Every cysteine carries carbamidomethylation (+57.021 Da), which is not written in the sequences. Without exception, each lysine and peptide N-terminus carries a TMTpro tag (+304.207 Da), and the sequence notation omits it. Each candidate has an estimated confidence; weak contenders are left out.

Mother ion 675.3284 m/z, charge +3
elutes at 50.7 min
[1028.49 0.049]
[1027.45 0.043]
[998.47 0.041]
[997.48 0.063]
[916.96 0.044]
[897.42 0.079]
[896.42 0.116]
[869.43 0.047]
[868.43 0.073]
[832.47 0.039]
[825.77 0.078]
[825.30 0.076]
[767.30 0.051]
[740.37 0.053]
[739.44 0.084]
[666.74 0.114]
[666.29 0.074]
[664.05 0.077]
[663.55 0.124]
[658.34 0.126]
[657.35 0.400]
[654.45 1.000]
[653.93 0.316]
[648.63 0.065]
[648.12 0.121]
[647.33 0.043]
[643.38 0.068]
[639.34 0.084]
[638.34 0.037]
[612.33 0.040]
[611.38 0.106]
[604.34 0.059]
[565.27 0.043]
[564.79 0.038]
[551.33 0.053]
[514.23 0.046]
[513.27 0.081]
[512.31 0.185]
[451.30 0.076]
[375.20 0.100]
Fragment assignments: 375.20 = y(3) +SIR, 512.31 = y(4) +H, 611.38 = y(5) +V, 739.44 = y(6) +Q, 868.43 = y(7) +E, 997.48 = y(8) +E, 564.79 = y(9)(2+) +M, 551.33 = b(2) +M[Oxidation]V, 638.34 = b(3) +S, 767.30 = b(4) +E, 896.42 = b(5) +E, 1027.45 = b(6) +M, 643.38 = b(8)(2+) +EE, 825.30 = b(11)(2+) +QVH, 513.27 = y(4) 13C, 612.33 = y(5) 13C, 869.43 = y(7) 13C, 897.42 = b(5) 13C, 998.47 = y(8) 13C
Hits: {"M[Oxidation]VSEEMEEQVHSIR": 0.99}
Molecular formula: C77[13C]7H139N21[15N]2O30S2; Theoretical neutral mass: 2022.9675 Da; Intensity explained: 31%; Backbone bonds with an ion: 10 of 13; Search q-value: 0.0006; Source protein: Kinesin-like protein KIF2C (KIF2C, Q99661); Position in protein: 164-177; Residues whose order the peaks leave open: M1-V2, S12-R14

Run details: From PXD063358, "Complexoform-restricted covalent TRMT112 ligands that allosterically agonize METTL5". The sample was prepared from Homo sapiens. enzyme=trypsin. Peptide fragmentation: CID. The fragment scans are low resolution (about ±0.5 m/z).